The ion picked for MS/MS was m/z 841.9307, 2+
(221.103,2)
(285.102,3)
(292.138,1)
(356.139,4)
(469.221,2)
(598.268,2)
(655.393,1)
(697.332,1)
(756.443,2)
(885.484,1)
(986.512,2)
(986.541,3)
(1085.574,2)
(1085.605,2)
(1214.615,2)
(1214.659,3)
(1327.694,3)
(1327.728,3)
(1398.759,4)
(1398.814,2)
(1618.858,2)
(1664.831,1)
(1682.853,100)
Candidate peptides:
1. M[Oxidation]HAIEVTETGGPGVLR [0.99]
Mods: oxidation on M1; Formula: C71H119N21O24S; Theoretical neutral mass: 1681.8458 Da; Error: +0.6 ppm; Explained intensity: 90%; Bonds covered: 8 of 15; Measured neutral mass: 1681.847 Da
Marked peaks: y7 655.39 | y8 +T 756.44 | y9 +E 885.48 | y10 +T 986.51 | y11 +V 1085.61 | y12 +E 1214.66 | y13 +I 1327.73 | y14 +A 1398.76 | b2 +M[Oxidation]H 285.10 | b3 +A 356.14 | b4 +I 469.22 | b5 +E 598.27 | b6 +V 697.33 | b2-CH4SO 221.10 | b3-CH4SO 292.14 | p 1682.85

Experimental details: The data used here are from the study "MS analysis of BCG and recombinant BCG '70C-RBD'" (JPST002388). Protein cleavage by trypsin. The mass spectrometer was TripleTOF 5600.